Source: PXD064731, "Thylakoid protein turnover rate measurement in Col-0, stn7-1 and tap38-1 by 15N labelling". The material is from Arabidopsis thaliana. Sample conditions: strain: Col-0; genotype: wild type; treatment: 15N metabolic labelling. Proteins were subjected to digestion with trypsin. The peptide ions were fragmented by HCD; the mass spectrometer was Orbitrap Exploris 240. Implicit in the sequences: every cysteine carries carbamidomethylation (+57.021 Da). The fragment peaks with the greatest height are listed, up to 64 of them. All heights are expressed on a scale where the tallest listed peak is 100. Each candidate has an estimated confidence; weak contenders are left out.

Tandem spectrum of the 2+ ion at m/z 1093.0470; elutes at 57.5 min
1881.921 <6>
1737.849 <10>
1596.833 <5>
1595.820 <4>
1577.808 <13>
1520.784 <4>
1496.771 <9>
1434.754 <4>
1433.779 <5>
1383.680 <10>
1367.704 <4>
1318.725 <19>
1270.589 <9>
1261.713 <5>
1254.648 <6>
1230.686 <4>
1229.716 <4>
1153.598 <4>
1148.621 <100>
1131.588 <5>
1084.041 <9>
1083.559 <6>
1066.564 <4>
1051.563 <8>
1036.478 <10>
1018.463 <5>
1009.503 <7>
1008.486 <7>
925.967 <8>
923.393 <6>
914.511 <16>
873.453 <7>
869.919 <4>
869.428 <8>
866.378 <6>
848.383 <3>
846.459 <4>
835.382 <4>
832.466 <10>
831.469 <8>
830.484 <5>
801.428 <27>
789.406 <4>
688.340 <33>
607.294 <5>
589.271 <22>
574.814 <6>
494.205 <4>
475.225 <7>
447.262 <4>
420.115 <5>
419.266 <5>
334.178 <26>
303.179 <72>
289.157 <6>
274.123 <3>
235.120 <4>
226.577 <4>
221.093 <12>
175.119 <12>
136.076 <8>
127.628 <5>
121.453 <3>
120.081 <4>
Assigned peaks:
| m/z | ion |
|---|---|
| 175.119 | y1+ +R |
| 303.179 | y2+ +Q |
| 475.225 | y4+ +GD |
| 589.271 | y5+ +N |
| 688.340 | y6+ +V |
| 801.428 | y7+ +I |
| 914.511 | y8+ +L |
| 1051.563 | y9+ +H |
| 1148.621 | y10+ +P |
| 574.814 | y10++ |
| 1261.713 | y11+ +L |
| 1318.725 | y12+ +G |
| 1520.784 | y14+ +SD |
| 1577.808 | y15+ +G |
| 789.406 | y15++ |
| 1737.849 | y16+ +C |
| 869.428 | y16++ |
| 925.967 | y17++ +L |
| 221.093 | b2+ +YG |
| 334.178 | b3+ +L |
| 447.262 | b4+ +L |
| 607.294 | b5+ +C |
| 866.378 | b8+ +GSD |
| 923.393 | b9+ +G |
| 1036.478 | b10+ +L |
| 1270.589 | b12+ +PH |
| 1383.680 | b13+ +L |
| 1496.771 | b14+ +I |
| 1595.820 | b15+ +V |
| 1881.921 | b18+ +NGD |
| 1131.588 | y10-NH3+ |
| 1018.463 | b10-H2O+ |
| 419.266 | a4+ |
| 1008.486 | a10+ |
| 1083.559 | p-H2O++ |
| 1084.041 | p-NH3++ |
| 235.120 | int PH |
| 274.123 | int LC |
| 136.076 | Imm-Y |
| 1596.833 | b15+ iso1 |
Sequence: YGLLCGSDGLPHLIVNGDQR via the M+1 peak
Estimated probability: 0.90
Formula: C94H150N28O30S; Theoretical neutral mass: 2183.0793 Da; Intensity explained: 82%; Backbone bonds with an ion: 16 of 19; Precursor neutral mass: 2184.079 Da (M+1 peak)